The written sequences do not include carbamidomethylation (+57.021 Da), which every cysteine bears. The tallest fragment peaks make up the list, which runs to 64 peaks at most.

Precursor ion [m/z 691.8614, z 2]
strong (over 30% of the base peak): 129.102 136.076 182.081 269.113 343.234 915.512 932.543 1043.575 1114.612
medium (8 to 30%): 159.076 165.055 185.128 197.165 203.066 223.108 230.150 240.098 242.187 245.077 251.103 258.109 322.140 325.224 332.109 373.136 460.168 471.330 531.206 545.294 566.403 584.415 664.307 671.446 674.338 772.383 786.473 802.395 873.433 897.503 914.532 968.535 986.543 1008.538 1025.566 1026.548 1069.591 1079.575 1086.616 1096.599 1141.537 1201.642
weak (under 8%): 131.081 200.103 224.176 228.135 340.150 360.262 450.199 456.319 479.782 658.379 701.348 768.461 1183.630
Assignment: KLTKLSDEQASY, probability 0.99
Modified residues: none | Elemental formula: C60H99N15O22 | Monoisotopic mass: 1381.7089 Da | Share of listed intensity explained: 67% | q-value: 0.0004 | From protein: Adenosylhomocysteinase (ahcy-1, P27604) | Taxon: Caenorhabditis elegans | Order taken from the database: K1-L2
Peak labels: 131.081: internal AS-CO; 136.076: immonium Y; 159.076: internal AS; 182.081: y1; 200.103: internal QA; 203.066: internal SD; 224.176: b2-H2O; 230.150: internal TK; 240.098: internal EQ-H2O; 242.187: b2; 245.077: internal DE; 251.103: y2-H2O; 258.109: internal EQ; 269.113: y2; 322.140: y3-H2O; 325.224: b3-H2O; 332.109: internal SDE; 340.150: y3; 343.234: b3; 373.136: internal DEQ; 450.199: y4-H2O; 456.319: internal LTKL; 460.168: internal SDEQ; 471.330: b4; 566.403: b5-H2O; 584.415: b5; 671.446: b6; 768.461: b7-H2O; 786.473: b7; 897.503: b8-H2O; 915.512: b8; 1025.566: b9-H2O; 1026.548: b9-NH3; 1043.575: b9; 1086.616: a10; 1096.599: b10-H2O; 1114.612: b10; 1141.537: y10; 1183.630: b11-H2O; 1201.642: b11

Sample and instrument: Sample organism: Caenorhabditis elegans. Sample details: strain: syp-4::ha(ie29); gfp::cosa-1(meIs8); genotype: HA-tagged SYP-4, GFP-tagged COSA-1; material: meiotic nuclei from germline; time: young adult (48 hours after L1); medium: peptone-enriched nematode growth medium with E. coli OP50; treatment: bait: anti-HA antibody (SYP-4::HA); extract: anti-HA immunoprecipitation, in-gel digestion. The protease used was chymotrypsin.